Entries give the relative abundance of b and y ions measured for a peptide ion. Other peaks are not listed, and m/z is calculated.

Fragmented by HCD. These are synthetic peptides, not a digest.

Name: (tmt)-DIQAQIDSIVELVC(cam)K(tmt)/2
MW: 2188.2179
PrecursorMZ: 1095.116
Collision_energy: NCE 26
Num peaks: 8
536.306 666 y2
586.340 333 b3
898.520 333 b6
976.570 333 y6
1013.547 999 b7
1176.686 999 y8
1291.713 333 y9
1653.926 333 b13

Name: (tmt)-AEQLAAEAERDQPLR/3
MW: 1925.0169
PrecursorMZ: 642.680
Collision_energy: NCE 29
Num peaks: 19
175.119 150 y1
385.256 30 y3
392.725 90 y6²⁺
430.250 20 b2
492.765 230 y8²⁺
513.314 390 y4
558.308 70 b3
628.341 70 y5
649.849 30 b10²⁺
671.393 60 b4
707.362 999 b11²⁺
742.430 60 b5
748.894 70 y13²⁺
771.391 250 b12²⁺
813.416 70 y14²⁺
819.918 30 b13²⁺
876.460 440 b14²⁺
942.509 100 b7
1142.589 20 b9

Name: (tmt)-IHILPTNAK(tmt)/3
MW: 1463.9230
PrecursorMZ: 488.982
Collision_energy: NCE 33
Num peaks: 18
240.660 180 b2²⁺
281.182 10 y3²⁺
297.202 380 b3²⁺
331.705 30 y4²⁺
343.254 150 b1
353.744 130 b4²⁺
376.276 250 y1
380.232 679 y5²⁺
402.271 20 b5²⁺
436.774 50 y6²⁺
447.313 240 y2
480.313 999 b2
545.335 10 b8²⁺
561.356 390 y3
593.397 500 b3
662.403 210 y4
706.481 310 b4
759.456 330 y5

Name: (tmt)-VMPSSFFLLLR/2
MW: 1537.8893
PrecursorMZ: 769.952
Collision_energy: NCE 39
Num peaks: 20
175.119 559 y1
288.203 60 y2
329.239 999 b1
401.287 60 y3
460.279 589 b2
514.371 40 y4
540.316 20 y9²⁺
644.364 50 b4
661.440 40 y5
731.396 170 b5
808.508 30 y6
878.464 310 b6
895.540 40 y7
982.572 60 y8
1025.533 240 b7
1079.625 500 y9
1138.617 130 b8
1210.665 320 y10
1251.701 50 b9
1364.785 40 b10